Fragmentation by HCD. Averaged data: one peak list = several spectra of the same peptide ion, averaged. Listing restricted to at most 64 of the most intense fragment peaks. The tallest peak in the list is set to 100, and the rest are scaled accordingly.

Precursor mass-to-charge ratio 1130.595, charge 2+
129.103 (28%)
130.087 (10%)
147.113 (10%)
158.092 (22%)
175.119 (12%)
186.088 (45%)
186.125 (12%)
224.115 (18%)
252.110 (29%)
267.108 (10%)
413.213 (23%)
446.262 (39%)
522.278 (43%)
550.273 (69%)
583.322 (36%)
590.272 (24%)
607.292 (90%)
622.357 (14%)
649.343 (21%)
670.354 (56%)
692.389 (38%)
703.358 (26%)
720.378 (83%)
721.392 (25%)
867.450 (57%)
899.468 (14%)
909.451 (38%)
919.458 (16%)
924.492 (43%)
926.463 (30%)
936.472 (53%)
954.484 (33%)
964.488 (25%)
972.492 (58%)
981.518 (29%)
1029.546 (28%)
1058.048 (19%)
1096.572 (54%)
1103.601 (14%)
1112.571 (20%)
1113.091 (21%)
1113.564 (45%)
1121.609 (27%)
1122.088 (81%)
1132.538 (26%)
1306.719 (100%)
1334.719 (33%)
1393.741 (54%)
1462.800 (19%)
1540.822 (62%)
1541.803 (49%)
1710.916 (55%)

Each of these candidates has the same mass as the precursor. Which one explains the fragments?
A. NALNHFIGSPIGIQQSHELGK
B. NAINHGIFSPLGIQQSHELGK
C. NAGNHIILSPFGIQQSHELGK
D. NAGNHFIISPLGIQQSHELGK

B = NAINHGIFSPLGIQQSHELGK.

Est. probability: 99%
Peaks accounted for: y12 (1306.719); b6 (607.292); b7 (720.378); prec-17^2 (1122.088); b5 (550.273); y14 (1540.822); b18^2 (972.492); b8 (867.450); y6 (670.354); y16 (1710.916); y13 (1393.741); y10 (1096.572); b9-18 (936.472); y14 13C (1541.803); b2 (186.088); y17^2 (924.492); a5 (522.278); y4 (446.262); y8-17 (909.451); a7 (692.389); y5 (583.322); b9 (954.484); b13 (1334.719); y8 (926.463); int(NH) (252.110); y18^2 (981.518); y1-18 (129.103); y19-17^2 (1029.546); prec-18^2 (1121.609); b7-17 (703.358); b7 13C (721.392); b6-17 (590.272); b4 (413.213); a2 (158.092); b14 (1462.800); int(NH-28) (224.115); b17-17^2 (899.468); y2-18 (186.125); y1 (147.113); y1-17 (130.087); int(HE) (267.108)